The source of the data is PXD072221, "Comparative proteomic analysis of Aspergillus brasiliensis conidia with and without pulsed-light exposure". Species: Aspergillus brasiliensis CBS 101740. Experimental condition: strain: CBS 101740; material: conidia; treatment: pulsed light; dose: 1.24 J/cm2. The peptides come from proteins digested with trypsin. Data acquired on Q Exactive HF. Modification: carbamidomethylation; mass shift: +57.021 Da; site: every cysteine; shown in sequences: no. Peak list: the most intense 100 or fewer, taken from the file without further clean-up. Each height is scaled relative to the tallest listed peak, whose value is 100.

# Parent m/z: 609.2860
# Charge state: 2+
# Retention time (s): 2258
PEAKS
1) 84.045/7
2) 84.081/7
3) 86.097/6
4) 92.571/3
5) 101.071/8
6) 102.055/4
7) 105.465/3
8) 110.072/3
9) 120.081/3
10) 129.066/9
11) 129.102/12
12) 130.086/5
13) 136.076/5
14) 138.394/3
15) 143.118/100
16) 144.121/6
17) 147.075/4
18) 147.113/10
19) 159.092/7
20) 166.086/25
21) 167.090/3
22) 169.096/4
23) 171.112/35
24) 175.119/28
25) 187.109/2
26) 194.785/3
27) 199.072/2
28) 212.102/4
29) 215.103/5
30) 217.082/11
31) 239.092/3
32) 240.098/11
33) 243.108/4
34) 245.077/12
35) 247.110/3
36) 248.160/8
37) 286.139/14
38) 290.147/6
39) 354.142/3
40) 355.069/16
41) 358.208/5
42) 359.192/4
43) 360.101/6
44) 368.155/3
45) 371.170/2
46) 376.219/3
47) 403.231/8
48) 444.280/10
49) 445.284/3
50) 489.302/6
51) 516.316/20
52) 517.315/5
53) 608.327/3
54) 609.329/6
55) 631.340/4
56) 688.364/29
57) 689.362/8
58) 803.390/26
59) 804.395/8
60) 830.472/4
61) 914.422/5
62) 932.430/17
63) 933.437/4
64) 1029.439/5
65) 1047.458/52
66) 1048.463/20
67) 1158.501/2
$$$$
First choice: AVDEDGDILDR, 99%
Modified residues: none | Calculated monoisotopic mass: 1216.5572 Da | Error: +0.2 ppm | Explained intensity: 67% | Bond coverage: 9 of 10 | Protein match: DUF6987 domain-containing protein (ASPBRDRAFT_130294, A0A1L9UDQ2) | Location: 425-435 | Precursor neutral mass: 1216.557 Da
Explained peaks:
175.119 → y1
290.147 → y2
403.231 → y3
516.316 → y4
631.340 → y5
688.364 → y6
803.390 → y7
932.430 → y8
1047.458 → y9
171.112 → b2
286.139 → b3
914.422 → y8-H2O
1029.439 → y9-H2O
143.118 → a2
187.109 → int VD-CO
215.103 → int VD
217.082 → int DE-CO
245.077 → int DE
360.101 → int DED
84.045 → E-H2O immonium
86.097 → L/I immonium
102.055 → E immonium
144.121 → a2+i
517.315 → y4+i
689.362 → y6+i
804.395 → y7+i
933.437 → y8+i
1048.463 → y9+i